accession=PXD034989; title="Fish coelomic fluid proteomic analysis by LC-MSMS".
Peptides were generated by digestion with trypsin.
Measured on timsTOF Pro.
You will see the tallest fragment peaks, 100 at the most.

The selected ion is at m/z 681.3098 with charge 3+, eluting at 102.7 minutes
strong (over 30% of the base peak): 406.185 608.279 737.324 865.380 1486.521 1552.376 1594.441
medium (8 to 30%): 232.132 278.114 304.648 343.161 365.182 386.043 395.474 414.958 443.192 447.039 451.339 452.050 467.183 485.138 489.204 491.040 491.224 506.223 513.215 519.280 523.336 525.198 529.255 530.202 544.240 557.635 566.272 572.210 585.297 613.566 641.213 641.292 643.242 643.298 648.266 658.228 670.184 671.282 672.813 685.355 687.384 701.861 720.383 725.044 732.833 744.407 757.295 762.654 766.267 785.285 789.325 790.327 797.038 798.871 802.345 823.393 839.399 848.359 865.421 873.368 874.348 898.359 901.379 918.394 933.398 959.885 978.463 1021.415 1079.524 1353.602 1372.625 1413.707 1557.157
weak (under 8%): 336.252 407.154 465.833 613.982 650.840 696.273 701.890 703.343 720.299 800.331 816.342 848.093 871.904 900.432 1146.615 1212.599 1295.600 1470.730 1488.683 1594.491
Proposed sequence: MYYNVEYTIQETTC[Carbamidomethyl]AR - 0.99
Modifications: carbamidomethylation on C14
Molecular formula: C88H132N22O30S2
Backbone bonds with an ion: 9 of 15
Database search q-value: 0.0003
Protein: Antihemorrhagic factor cHLP-B-like (fetub, A0A8C9YDK9)
Order taken from the database: M1-N4, C14-R16
Assignments:
* 406.19 = y3+
* 608.28 = y5+
* 304.65 = y5++
* 737.32 = y6+
* 865.38 = y7+
* 978.46 = y8+
* 1079.52 = y9+
* 572.21 = b4+
* 671.28 = b5+
* 800.33 = b6+
* 720.30 = y6-NH3+
* 848.36 = y7-NH3+
* 1353.60 = y11-H2O+
* 343.16 = internal NVE
* 506.22 = internal YNVE